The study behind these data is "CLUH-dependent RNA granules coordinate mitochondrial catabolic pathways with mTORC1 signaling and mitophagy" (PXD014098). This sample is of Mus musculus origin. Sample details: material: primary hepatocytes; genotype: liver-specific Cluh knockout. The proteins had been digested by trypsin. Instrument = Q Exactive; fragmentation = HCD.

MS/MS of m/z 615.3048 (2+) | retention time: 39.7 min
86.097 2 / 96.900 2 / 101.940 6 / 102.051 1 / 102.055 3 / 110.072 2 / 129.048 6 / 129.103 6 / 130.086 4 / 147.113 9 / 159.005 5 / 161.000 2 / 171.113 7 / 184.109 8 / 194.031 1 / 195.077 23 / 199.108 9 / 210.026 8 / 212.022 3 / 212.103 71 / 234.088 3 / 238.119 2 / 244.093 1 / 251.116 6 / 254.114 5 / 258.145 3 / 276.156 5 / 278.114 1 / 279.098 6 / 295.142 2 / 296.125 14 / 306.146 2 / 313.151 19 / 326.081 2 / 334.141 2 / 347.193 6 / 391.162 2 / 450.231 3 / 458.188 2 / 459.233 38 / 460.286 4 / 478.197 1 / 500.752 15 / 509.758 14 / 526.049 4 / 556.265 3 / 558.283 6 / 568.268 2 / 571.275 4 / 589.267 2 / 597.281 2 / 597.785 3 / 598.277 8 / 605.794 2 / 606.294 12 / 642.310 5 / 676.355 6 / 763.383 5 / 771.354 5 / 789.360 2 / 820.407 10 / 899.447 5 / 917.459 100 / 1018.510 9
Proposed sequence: NPTPGSSELAQ(+0.98)K (confidence 0.99)
PTMs: deamidation on Q11; Calculated mass: 1228.5935 Da; Precursor error: +1.2 ppm; Backbone bonds with an ion: 9 of 11; Protein: Arylacetamide deacetylase (Aadac, Q99PG0); Location: 298-309; Neutral mass: 1228.595 Da; Order taken from the database: S7-L9
Assignments: 147.113 (y1), 276.156 (y2), 347.193 (y3), 676.355 (y6), 763.383 (y7), 820.407 (y8), 917.459 (y9), 459.233 (y9++), 1018.510 (y10), 509.758 (y10++), 558.283 (y11++), 212.103 (b2), 313.151 (b3), 129.103 (y1-H2O), 130.086 (y1-NH3), 258.145 (y2-H2O), 899.447 (y9-H2O), 450.231 (y9-H2O++), 500.752 (y10-H2O++), 195.077 (b2-NH3), 295.142 (b3-H2O), 296.125 (b3-NH3), 184.109 (a2), 606.294 (precursor-H2O++), 171.113 (int(PT-CO)), 199.108 (int(PT)), 458.188 (int(PGSSE)), 571.275 (int(PGSSEL)), 86.097 (immonium L/I), 102.055 (immonium E)